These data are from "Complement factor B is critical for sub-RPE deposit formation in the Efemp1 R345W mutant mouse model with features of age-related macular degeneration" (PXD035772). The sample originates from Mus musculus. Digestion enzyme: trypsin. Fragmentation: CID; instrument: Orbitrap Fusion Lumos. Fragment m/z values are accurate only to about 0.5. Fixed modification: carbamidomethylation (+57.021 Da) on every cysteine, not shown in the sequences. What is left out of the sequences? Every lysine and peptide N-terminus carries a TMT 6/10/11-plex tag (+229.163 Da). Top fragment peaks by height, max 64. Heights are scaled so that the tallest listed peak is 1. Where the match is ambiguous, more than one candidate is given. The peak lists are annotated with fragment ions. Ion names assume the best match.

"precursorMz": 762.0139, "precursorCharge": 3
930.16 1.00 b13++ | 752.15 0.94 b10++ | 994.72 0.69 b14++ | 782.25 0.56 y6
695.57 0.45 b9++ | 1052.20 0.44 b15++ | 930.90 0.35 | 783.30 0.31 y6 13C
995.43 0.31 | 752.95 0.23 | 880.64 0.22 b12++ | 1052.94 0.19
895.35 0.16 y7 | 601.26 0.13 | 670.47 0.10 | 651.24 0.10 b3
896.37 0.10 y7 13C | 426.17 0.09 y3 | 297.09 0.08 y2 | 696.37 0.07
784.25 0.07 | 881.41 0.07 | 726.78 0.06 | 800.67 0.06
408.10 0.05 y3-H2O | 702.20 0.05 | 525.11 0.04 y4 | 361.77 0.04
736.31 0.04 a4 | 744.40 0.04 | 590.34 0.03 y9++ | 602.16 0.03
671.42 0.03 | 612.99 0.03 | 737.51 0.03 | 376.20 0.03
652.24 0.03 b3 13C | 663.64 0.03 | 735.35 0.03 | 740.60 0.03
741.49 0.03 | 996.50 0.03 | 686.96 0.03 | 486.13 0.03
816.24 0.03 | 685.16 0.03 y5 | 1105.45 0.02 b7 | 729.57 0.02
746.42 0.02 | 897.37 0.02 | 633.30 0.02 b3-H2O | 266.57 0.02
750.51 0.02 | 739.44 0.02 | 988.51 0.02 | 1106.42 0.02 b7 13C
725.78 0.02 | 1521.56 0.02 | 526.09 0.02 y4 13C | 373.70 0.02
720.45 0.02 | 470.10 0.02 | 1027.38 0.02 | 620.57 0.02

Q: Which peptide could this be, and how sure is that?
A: CCTLPEDQRLPCVEDY
Probability: 0.99
Lower-ranked matches: none

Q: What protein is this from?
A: Albumin (Alb, P07724), residues 461 to 476.

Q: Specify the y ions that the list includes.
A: y2, y3, y4, y5, y6, y7 and y9.

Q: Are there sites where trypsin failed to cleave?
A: The number of missed sites is 1: after R9.

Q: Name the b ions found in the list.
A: b3, b7, b9, b10, b12, b13, b14 and b15.